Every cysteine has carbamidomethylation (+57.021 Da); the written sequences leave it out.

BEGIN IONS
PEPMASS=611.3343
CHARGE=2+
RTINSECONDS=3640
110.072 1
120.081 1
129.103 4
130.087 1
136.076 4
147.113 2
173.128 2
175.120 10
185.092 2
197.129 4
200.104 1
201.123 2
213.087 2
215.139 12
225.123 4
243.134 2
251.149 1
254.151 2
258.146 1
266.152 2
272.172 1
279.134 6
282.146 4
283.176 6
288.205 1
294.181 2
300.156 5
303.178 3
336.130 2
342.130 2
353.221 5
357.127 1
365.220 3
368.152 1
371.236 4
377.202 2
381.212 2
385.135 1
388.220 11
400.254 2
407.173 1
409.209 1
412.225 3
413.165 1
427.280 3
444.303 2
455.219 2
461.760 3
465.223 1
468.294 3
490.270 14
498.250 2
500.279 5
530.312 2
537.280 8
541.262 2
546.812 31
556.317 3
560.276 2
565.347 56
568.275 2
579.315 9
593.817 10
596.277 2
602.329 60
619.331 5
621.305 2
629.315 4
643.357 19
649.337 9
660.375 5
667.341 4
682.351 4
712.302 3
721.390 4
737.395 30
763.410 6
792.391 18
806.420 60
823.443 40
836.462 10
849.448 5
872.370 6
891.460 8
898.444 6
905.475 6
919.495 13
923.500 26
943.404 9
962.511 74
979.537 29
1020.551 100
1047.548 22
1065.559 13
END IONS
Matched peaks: y1 175.120, y3 444.303, y5 660.375, y6 823.443, y6²⁺ 412.225, y7²⁺ 461.760, y8 979.537, y8²⁺ 490.270, y9²⁺ 546.812, b2 243.134, b3 300.156, b9 1047.548, y3-NH3 427.280, y4-NH3 556.317, y5-NH3 643.357, y6-NH3 806.420, y8-NH3 962.511, b2-H2O 225.123, b3-H2O 282.146, b4-H2O 381.212, a2 215.139, precursor-H2O²⁺ 602.329, imm Y 136.076
Putative peptide: EIGVYSELRR (99%)
Modified residues: none
Intensity explained: 46%
Cleavages seen: 7 of 9
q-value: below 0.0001
Order taken from the database: S6-E7, L8-R9

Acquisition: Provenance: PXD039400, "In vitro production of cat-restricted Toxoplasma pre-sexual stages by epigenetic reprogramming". Species listed for the study: Homo sapiens and Toxoplasma gondii RH. Enzyme: trypsin. Run on Q Exactive HF.